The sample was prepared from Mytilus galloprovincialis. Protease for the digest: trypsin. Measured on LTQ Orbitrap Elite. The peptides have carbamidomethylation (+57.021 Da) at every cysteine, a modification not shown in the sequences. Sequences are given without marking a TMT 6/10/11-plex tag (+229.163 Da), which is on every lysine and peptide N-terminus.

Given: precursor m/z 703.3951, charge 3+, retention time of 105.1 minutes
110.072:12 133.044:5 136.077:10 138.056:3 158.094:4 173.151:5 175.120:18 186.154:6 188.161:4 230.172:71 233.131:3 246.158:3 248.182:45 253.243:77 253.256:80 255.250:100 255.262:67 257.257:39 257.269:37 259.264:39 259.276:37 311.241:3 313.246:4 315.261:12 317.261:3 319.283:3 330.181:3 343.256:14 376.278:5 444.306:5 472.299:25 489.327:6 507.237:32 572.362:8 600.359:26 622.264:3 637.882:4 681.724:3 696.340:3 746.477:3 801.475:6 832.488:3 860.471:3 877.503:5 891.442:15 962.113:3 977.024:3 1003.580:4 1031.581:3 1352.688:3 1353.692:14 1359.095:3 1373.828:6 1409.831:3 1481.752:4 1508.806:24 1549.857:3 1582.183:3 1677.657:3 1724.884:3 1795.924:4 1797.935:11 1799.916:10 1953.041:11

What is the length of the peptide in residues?
Length: 14 residues.

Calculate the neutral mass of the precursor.
Taking the proton mass 1.00728 off the m/z and then multiplying by 3 gives 2107.163 Da.

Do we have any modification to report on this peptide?
No modifications to list.

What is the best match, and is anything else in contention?
LEQPYKGVIDCTAR (confidence 0.99)

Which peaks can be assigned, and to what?
230.17 -> tag ion | 507.24 -> y4 | 600.36 -> b3 | 472.30 -> b2 | 1508.81 -> y11 | 175.12 -> y1 | 891.44 -> y8 | 343.26 -> b1 | 315.26 -> a1 | 136.08 -> immonium Y | 572.36 -> a3 | 1373.83 -> b8 | 801.48 -> b10(2+) | 133.04 -> immonium C(cam) | 444.31 -> a2 | 637.88 -> b7(2+) | 158.09 -> y1-NH3 | 246.16 -> y2 | 330.18 -> y3-NH3 | 622.26 -> y5 | 860.47 -> b5

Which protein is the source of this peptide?
ADP/ATP translocase (MGAL_10B012675, A0A8B6GV47), residues 47 to 60.

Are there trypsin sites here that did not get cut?
The sequence shows 1: after K6.

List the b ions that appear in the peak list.
b1, b2, b3, b5, b7, b8 and b10.

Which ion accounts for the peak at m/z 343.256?
You are looking at b1 at m/z 343.256, which corresponds to the first residue (L), charge 1+.